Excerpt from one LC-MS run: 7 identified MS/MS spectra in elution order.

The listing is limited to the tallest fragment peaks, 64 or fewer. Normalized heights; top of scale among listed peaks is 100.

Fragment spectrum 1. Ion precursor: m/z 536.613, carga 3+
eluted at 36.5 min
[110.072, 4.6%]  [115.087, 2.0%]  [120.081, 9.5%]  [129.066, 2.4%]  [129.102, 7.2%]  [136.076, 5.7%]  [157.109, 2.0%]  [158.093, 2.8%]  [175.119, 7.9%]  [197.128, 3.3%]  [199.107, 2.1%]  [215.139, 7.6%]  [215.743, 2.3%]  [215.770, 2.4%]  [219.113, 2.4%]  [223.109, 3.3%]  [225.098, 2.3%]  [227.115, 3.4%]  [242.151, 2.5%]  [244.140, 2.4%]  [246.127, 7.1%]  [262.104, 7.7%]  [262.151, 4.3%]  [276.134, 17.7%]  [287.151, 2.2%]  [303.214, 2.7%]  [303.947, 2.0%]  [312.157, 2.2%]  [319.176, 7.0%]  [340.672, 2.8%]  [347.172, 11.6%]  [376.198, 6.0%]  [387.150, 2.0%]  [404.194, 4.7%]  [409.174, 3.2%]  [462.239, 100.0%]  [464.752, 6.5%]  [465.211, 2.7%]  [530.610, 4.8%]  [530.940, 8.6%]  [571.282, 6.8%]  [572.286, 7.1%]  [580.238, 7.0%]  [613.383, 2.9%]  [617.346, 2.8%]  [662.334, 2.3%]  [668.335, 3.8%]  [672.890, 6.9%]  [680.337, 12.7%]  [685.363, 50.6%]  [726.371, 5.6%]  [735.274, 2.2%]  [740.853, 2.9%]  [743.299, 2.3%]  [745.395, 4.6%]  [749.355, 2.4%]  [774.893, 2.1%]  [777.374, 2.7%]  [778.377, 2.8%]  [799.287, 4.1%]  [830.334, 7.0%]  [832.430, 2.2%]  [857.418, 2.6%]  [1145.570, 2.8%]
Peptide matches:
* RNVLSDSRPASYSR (confidence 0.90)
Modified residues: none; Backbone bonds with an ion: 5 of 13; Species: Mus musculus; Observed mass: 1606.817 Da
Fragment annotation: y1 +R = 175.12; y2 +S = 262.15; y6 = 680.34; y6 2+ = 340.67; y8 2+ +SR = 462.24; y13 2+ = 726.37; b6 = 685.36; b8 2+ +SR = 464.75; y1-H2O = 157.11; y1-NH3 = 158.09; y2-H2O = 244.14; b6-NH3 = 668.34; p-H2O 3+ = 530.61; p-NH3 3+ = 530.94; int. ASYS = 409.17; imm(Y) = 136.08

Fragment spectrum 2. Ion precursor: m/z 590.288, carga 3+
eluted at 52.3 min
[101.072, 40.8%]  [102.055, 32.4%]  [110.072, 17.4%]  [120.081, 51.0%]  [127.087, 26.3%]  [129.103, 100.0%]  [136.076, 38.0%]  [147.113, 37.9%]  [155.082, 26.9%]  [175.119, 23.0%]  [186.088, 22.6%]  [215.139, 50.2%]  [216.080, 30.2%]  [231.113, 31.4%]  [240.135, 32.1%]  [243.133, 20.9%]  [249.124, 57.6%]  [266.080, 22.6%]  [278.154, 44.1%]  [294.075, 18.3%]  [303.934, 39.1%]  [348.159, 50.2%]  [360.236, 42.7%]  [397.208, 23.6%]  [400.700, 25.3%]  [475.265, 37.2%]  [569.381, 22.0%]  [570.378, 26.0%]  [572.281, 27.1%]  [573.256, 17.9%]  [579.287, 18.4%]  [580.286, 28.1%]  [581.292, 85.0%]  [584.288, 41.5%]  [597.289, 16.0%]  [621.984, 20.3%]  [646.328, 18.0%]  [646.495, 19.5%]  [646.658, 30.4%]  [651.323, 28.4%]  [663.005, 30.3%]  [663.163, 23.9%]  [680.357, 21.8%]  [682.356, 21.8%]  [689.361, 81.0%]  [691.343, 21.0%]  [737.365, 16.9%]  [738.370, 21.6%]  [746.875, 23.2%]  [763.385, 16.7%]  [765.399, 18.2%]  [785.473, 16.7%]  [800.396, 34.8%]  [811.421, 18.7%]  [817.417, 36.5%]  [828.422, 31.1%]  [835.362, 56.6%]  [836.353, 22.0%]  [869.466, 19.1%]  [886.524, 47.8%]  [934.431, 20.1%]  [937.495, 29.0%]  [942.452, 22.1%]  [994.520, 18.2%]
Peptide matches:
* EFEDKGFVQVDDGRK (confidence 0.99)
Modified residues: none; Backbone bonds with an ion: 7 of 14; Species: Mus musculus; Observed mass: 1767.842 Da
Fragment annotation: y1 +K = 147.11; y3 +GR = 360.24; y4 +D = 475.27; y6 +VD = 689.36; y7 +Q = 817.42; y12 2+ = 682.36; y13 2+ +E = 746.88; y1-H2O = 129.10; y5-H2O = 572.28; y5-NH3 = 573.26; y7-NH3 = 800.40; y7-NH3 2+ = 400.70; y13-NH3 2+ = 738.37; b7-H2O = 835.36; b7-NH3 = 836.35; b8-H2O = 934.43; a1 = 102.06; a2 = 249.12; p-H2O 3+ = 584.29; imm(Q) = 101.07; imm(F) = 120.08

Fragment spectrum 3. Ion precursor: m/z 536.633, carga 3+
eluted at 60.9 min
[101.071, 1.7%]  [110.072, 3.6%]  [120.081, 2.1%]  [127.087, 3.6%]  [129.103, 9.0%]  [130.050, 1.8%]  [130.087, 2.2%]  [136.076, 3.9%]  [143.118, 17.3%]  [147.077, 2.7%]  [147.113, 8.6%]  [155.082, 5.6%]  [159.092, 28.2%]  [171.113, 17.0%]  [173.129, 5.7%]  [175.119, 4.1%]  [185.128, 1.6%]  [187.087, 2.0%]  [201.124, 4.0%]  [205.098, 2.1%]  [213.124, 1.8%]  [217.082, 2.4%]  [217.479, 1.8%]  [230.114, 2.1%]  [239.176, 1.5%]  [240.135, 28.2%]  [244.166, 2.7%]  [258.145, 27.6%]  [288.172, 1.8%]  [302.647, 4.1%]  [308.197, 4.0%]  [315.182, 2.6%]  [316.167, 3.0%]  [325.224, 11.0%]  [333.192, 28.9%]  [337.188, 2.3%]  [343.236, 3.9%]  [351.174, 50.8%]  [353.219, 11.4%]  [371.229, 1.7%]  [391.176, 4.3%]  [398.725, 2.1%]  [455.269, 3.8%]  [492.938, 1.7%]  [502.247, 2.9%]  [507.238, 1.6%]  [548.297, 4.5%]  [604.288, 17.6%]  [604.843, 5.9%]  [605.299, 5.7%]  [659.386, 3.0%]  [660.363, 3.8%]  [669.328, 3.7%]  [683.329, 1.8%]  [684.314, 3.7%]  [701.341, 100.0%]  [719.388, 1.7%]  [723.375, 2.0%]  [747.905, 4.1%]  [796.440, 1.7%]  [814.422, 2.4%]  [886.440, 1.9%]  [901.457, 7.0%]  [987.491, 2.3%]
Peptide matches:
* LGTQLADLHLENKR (confidence 0.90)
Modified residues: none; Backbone bonds with an ion: 8 of 13; Species: Mus musculus; Observed mass: 1606.877 Da
Fragment annotation: y1 +R = 175.12; y5 = 659.39; y6 +H = 796.44; y6 2+ = 398.73; y7 2+ +L = 455.27; y9 2+ +AD = 548.30; y10 2+ +L = 604.84; y12 2+ +TQ = 719.39; y13 2+ +G = 747.91; b2 +LG = 171.11; y11-NH3 2+ = 660.36; a2 = 143.12; a3 = 244.17; imm(Q) = 101.07; imm(H) = 110.07
Looks chimeric with: GLSLPPAC[+57.0215]TR, charge 2, m/z 536.29; its peaks: b3 = 258.15; b4 = 371.23; y4 = 507.24; y5 = 604.29; y6 = 701.34; y7 = 814.42; y8 = 901.46

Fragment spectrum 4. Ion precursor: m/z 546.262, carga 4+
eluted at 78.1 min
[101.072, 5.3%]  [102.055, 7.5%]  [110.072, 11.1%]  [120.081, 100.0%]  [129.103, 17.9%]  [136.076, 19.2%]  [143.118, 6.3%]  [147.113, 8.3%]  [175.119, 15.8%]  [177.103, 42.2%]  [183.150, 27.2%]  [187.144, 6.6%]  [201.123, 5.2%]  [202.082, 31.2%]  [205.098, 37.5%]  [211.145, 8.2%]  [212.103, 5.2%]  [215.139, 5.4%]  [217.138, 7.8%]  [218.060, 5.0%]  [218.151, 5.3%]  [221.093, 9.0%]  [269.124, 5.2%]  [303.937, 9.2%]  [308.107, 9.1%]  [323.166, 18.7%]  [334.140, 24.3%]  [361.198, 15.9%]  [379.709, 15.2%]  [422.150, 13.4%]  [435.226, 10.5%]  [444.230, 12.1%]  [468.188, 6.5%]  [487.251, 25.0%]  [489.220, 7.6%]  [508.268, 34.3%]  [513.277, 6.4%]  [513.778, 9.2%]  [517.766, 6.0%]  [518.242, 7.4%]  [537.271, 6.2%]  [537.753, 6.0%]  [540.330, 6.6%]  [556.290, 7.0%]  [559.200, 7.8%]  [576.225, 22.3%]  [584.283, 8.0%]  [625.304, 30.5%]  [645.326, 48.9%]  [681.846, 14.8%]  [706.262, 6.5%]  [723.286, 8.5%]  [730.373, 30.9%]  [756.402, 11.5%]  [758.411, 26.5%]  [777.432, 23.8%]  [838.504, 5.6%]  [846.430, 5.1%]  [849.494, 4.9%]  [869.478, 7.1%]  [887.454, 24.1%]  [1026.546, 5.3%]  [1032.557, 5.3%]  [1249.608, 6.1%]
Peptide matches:
* FC[+57.0215]NPGFPIGC[+57.0215]YITDKGHAK (confidence 0.99)
Modified residues: carbamidomethylation on C2 and carbamidomethylation on C10; Backbone bonds with an ion: 12 of 18; Species: Mus musculus; Observed mass: 2181.019 Da
Fragment annotation: y1 +K = 147.11; y2 +A = 218.15; y5 +KGH = 540.33; y7 +TD = 756.40; y8 +I = 869.48; y9 +Y = 1032.56; y11 +GC[+57.0215] = 1249.61; y11 2+ = 625.30; y12 2+ +I = 681.85; y13 2+ +P = 730.37; y13 3+ = 487.25; b2 +FC[+57.0215] = 308.11; b3 +N = 422.15; b5 +PG = 576.23; y1-H2O = 129.10; y2-NH3 = 201.12; y9-NH3 2+ = 508.27; b5-NH3 = 559.20; b6-NH3 = 706.26; int. GF-CO = 177.10; int. PI-CO = 183.15; int. IT-CO = 187.14; int. GF = 205.10; int. PI = 211.15; int. NP = 212.10; int. IT = 215.14; int. GC[+57.0215] = 218.06; int. NPG = 269.12; imm(H) = 110.07; imm(F) = 120.08; imm(Y) = 136.08

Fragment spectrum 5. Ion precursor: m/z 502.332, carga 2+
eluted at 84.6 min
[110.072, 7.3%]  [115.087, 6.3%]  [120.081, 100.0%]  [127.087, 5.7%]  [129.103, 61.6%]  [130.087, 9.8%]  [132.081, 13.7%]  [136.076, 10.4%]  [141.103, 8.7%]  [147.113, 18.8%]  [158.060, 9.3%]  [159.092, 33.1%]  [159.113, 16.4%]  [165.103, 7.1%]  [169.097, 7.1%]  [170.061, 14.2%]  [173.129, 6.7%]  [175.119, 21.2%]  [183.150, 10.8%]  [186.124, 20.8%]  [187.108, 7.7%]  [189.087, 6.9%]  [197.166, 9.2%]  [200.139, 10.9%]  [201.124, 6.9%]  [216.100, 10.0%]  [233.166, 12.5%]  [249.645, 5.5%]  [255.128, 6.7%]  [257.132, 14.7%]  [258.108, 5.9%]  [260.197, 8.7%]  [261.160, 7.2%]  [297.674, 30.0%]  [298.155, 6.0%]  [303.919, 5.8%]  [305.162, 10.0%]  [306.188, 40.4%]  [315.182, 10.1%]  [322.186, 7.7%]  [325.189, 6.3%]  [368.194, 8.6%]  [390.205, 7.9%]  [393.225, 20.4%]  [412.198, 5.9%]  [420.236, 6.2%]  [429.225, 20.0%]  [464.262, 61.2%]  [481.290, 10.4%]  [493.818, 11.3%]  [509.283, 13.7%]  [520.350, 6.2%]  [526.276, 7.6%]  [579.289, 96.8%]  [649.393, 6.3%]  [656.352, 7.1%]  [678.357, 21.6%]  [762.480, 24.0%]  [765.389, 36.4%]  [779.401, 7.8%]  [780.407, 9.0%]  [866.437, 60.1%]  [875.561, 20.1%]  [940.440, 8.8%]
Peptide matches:
* KLIEFLLK (confidence 0.99)
Modified residues: none; Backbone bonds with an ion: 6 of 7; Species: Mus musculus; Observed mass: 1002.649 Da
Fragment annotation: y1 +K = 147.11; y2 +L = 260.20; y4 +FL = 520.35; y5 +E = 649.39; y6 +I = 762.48; y7 +L = 875.56; y1-H2O = 129.10; y1-NH3 = 130.09; p-NH3 2+ = 493.82; imm(F) = 120.08

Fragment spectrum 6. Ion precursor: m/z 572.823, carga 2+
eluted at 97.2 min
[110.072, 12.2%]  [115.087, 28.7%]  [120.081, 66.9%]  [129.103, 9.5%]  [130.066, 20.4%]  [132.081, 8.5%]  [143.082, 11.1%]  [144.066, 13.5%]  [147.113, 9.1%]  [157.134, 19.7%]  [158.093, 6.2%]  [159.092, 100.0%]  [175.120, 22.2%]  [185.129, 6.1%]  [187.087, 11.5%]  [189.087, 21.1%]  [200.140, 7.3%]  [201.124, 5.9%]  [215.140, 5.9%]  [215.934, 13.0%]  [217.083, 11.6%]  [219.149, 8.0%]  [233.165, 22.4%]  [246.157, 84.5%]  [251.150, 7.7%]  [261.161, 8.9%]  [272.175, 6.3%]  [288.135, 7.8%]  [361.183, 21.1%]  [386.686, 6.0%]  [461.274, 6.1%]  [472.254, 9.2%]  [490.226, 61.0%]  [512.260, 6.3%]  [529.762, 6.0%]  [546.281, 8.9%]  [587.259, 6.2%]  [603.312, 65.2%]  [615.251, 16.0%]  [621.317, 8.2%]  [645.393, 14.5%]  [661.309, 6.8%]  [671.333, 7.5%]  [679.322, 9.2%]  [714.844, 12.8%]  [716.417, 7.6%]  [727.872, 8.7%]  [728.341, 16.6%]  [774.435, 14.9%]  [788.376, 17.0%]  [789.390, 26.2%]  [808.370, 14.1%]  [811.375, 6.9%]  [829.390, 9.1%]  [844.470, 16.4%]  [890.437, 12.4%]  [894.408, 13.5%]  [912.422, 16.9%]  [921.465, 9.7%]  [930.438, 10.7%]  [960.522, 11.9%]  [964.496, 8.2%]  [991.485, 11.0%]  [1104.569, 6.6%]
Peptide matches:
* ALWEALLNSK (confidence 0.99)
Modified residues: none; Backbone bonds with an ion: 5 of 9; Species: Mus musculus; Observed mass: 1143.631 Da
Fragment annotation: y1 +K = 147.11; y4 +LNS = 461.27; y6 +AL = 645.39; y7 +E = 774.44; y8 +W = 960.52; b2 +AL = 185.13; y1-H2O = 129.10; y8-NH3 2+ = 472.25; a2 = 157.13; imm(W) = 159.09
Looks chimeric with: DTFNHLTTWLEDAR, charge 3, m/z 573.61; its peaks: y1 = 175.12; b2 = 217.08; y2 = 246.16; y3 = 361.18; y4 = 490.23; y5 = 603.31; b5 = 615.25; b6 = 728.34; y6 = 789.39; b7 = 829.39; y7 = 890.44; b8 = 930.44; y8 = 991.49; y9 = 1104.57

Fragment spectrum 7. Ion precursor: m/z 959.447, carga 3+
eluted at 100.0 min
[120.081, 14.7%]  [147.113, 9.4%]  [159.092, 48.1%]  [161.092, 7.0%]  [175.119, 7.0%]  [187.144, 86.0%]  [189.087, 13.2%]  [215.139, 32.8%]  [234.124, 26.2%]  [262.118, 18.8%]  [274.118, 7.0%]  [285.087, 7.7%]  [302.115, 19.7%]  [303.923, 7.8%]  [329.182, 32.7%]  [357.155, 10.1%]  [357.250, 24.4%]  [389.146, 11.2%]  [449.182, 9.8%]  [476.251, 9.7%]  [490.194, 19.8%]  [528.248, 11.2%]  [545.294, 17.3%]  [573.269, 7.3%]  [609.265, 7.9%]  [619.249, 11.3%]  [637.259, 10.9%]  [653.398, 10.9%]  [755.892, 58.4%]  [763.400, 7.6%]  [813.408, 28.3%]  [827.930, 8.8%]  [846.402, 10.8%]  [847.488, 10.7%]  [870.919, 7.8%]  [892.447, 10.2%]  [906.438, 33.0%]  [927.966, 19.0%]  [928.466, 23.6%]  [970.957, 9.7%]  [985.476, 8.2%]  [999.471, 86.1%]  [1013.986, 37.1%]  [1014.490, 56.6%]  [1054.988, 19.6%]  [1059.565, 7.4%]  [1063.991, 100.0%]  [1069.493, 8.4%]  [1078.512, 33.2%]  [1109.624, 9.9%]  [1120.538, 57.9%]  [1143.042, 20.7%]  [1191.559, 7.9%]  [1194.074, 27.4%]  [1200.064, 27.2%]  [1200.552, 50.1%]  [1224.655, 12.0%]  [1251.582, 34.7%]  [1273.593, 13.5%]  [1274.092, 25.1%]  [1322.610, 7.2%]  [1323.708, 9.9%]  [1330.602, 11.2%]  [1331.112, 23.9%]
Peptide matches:
* TSWDFIEGEADDGITYNDNLAAFRR (confidence 0.99)
Modified residues: none; Backbone bonds with an ion: 13 of 24; Species: Mus musculus; Observed mass: 2875.319 Da
Fragment annotation: y1 +R = 175.12; y7 = 847.49; y13 2+ = 755.89; y14 2+ +D = 813.41; y15 2+ +D = 870.92; y16 2+ +A = 906.44; y17 2+ +E = 970.96; y18 2+ +G = 999.47; y19 2+ +E = 1063.99; y20 2+ +I = 1120.54; y21 2+ +F = 1194.07; y22 2+ +D = 1251.58; b2 +TS = 189.09; b4 +WD = 490.19; b5 +F = 637.26; y19-H2O 2+ = 1054.99; b3-H2O = 357.16; b5-H2O = 619.25; a2 = 161.09; a5 = 609.27; int. SW = 274.12; int. WD = 302.12; int. SWD = 389.15; int. WDF = 449.18; imm(F) = 120.08; imm(W) = 159.09
Looks chimeric with: TLNFNEEGDAEEAMVDNWRPAQPLK, charge 3, m/z 958.78; its peaks: y1 = 147.11; b2 = 215.14; b3 = 329.18; y3 = 357.25; b4 = 476.25; y6 = 653.40; y9 = 1109.62; y10 = 1224.66

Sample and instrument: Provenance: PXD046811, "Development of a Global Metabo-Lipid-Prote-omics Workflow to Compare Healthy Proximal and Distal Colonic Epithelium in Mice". Source organism: Mus musculus. Proximal and distal colonic epithelium of healthy wild-type mice were compared using a combined metabolomics, lipidomics and proteomics workflow. Each colon region was sampled from four mice in three biopsies each. The proteomics data are label-free. Recorded for this sample: genotype: wild type; health: healthy. The peptides result from digestion with trypsin. How were the spectra acquired? On Q Exactive HF-X, using HCD.